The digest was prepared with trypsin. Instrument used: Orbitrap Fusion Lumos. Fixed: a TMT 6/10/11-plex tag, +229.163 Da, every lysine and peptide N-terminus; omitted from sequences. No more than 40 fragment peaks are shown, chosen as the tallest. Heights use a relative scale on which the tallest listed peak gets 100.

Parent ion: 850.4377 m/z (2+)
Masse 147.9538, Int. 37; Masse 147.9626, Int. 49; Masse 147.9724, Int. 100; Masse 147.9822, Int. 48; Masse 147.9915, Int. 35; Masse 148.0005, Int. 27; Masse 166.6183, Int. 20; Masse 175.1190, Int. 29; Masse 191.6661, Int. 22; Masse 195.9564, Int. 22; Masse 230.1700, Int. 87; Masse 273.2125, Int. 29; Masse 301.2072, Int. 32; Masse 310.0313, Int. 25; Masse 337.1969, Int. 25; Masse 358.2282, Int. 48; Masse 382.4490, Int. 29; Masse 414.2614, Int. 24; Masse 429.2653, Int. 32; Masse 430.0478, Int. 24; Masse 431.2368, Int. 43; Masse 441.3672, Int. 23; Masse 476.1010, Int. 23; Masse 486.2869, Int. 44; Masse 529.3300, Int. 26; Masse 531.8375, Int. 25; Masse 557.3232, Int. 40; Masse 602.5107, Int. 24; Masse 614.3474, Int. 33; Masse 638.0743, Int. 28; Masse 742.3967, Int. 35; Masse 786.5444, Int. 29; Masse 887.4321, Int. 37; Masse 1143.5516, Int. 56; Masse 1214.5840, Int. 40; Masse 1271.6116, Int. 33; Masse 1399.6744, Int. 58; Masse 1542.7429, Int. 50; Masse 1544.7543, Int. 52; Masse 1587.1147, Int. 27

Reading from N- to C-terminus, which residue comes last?
R = arginine.

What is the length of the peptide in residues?
20 residues long.

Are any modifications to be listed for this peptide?
No, there is none to report.

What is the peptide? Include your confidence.
AGAGAGAGAGAAAGEAGGAR
Posterior probability: 99%

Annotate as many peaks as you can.
175.1190	y1
230.1700	tag ion
273.2125	a1
301.2072	b1
358.2282	b2
429.2653	b3
431.2368	y5
486.2869	b4
529.3300	a5
557.3232	b5
614.3474	b6
742.3967	b8
887.4321	y11
1143.5516	y15
1214.5840	y16
1271.6116	y17
1399.6744	y19